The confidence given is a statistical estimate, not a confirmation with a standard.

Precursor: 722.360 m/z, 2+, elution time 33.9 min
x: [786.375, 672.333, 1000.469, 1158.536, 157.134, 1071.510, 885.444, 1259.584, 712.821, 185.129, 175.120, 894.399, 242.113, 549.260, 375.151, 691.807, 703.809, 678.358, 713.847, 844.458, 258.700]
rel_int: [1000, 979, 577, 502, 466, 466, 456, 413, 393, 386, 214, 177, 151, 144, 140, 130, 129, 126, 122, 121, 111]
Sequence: ALTSADVNPEAAER, 0.99
PTMs: none
Calculated monoisotopic mass: 1442.7001 Da
Matched intensity: 79%
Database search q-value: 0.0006
From protein: Elongation factor Ts (tsf, Q57CX8)
Taxon: Brucella abortus
Cleavage: one end was not made by the enzyme
Ion assignments: {"a2": 157.134, "y1": 175.120, "b2": 185.129, "TSAD internal": 375.151, "y6": 672.333, "precursor-NH3^2": 713.847, "y7": 786.375, "y8": 885.444, "y9": 1000.469, "y10": 1071.510, "y11": 1158.536, "y12": 1259.584}

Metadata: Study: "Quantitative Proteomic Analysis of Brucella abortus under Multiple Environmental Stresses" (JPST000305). Species of origin: Brucella abortus. Recorded for this sample: strain: 104-M; material: cells. The enzyme used for digestion was trypsin. Recorded on Q Exactive.